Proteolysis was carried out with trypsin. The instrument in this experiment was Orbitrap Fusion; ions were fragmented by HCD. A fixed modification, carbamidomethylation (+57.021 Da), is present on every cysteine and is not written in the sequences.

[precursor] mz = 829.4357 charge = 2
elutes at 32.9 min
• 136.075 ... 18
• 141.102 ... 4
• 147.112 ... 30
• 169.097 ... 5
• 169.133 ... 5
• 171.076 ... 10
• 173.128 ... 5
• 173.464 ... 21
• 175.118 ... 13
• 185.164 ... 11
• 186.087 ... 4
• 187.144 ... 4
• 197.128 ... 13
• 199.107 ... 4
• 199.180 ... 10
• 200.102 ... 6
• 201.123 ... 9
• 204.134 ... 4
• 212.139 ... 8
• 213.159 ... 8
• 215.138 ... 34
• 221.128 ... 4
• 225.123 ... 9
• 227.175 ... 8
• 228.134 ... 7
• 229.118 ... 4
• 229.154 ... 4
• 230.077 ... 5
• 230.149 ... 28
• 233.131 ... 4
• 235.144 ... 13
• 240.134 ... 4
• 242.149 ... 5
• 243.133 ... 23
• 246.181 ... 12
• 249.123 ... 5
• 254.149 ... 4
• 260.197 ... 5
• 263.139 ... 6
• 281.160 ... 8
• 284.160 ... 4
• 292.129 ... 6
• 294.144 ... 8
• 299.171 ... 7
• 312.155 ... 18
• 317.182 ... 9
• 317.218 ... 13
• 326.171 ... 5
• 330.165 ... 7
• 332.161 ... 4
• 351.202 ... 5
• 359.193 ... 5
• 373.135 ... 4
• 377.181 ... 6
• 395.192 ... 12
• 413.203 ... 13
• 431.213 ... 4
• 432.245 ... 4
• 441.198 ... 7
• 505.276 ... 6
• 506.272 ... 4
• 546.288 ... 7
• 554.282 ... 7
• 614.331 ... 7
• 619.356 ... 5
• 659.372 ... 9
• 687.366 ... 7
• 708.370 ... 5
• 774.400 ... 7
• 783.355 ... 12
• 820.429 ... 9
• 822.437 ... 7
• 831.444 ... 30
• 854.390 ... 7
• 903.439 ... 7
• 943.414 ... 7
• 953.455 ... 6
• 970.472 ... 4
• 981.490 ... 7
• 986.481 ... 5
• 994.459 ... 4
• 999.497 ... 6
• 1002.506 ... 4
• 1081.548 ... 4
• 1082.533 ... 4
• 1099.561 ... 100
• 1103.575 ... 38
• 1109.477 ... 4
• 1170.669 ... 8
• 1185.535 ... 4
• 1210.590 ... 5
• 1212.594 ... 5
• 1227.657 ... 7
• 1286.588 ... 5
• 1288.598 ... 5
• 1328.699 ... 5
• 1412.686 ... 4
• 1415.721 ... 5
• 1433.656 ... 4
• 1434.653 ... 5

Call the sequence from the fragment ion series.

Precursor m/z 829.4357, charge 2+, neutral mass 1656.857 Da.

y ladder from the C-terminus, baseline water + proton = 19.018:
y1 147.112: +128.094 = K
y2 246.181: +99.069 = V
y3 317.218: +71.037 = A
y4 432.245: +115.027 = D
y5 546.288: +114.043 = N
y6 659.372: +113.084 = L/I
y7 774.400: +115.028 = D
y8 903.439: +129.039 = E
y9 1002.506: +99.067 = V
y10 1099.561: +97.055 = P
y11 1227.657: +128.096 = K
y12 1328.699: +101.042 = T
Whole peptide (MH+) minus the last y ion: 329.17 = an open gap

From the N-terminus, the b series, with one proton (1.007) as its origin:
b2 243.133: +242.126 = a gap that could be E + L/I, or K + N
b3 330.165: +87.032 = S
b4 431.213: +101.048 = T
b ion 999.497: +568.284 = an open gap
b ion 1412.686: +413.189 = an open gap
End of the b ladder to MH+ - H2O: 227.17 = a gap that could be K + V

So far the sequence reads [242.126]STKPVEDLNDAVK, with masses in place of the unread parts. Each L may be isoleucine.

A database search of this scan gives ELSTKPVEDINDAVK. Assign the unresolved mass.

- EL: calculated 242.127, observed 242.126
Calculated mass 1656.857 Da; observed 1656.857 Da.

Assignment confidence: secure
Interpreted peaks:
m/z 147.112: y1
m/z 169.133: PV-CO internal
m/z 173.128: LS-CO internal
m/z 197.128: PV internal
m/z 201.123: LS internal
m/z 212.139: TK-H2O internal
m/z 215.138: a2
m/z 225.123: b2-H2O
m/z 228.134: IN internal
m/z 229.118: VE internal
m/z 229.154: y2-NH3
m/z 230.077: ND internal
m/z 230.149: TK internal
m/z 243.133: b2
m/z 246.181: y2
m/z 299.171: STK-H2O internal
m/z 312.155: b3-H2O
m/z 317.182: STK internal
m/z 317.218: y3
m/z 326.171: PVE internal
m/z 330.165: b3
m/z 413.203: b4-H2O
m/z 431.213: b4
m/z 432.245: y4
m/z 441.198: PVED internal
m/z 546.288: y5
m/z 554.282: PVEDI internal
m/z 614.331: y11++
m/z 659.372: y6
m/z 708.370: y13++
m/z 774.400: y7
m/z 820.429: precursor-H2O++
m/z 903.439: y8
m/z 981.490: b9-H2O
m/z 999.497: b9
m/z 1002.506: y9
m/z 1081.548: y10-H2O
m/z 1082.533: y10-NH3
m/z 1099.561: y10
m/z 1227.657: y11
m/z 1328.699: y12
m/z 1412.686: b13
Apparently also in the isolation window: LLFTSESVTEGHPDK (2+), giving b2 227.175, y3 359.193, y11 1185.535, y12 1286.588, y13 1433.656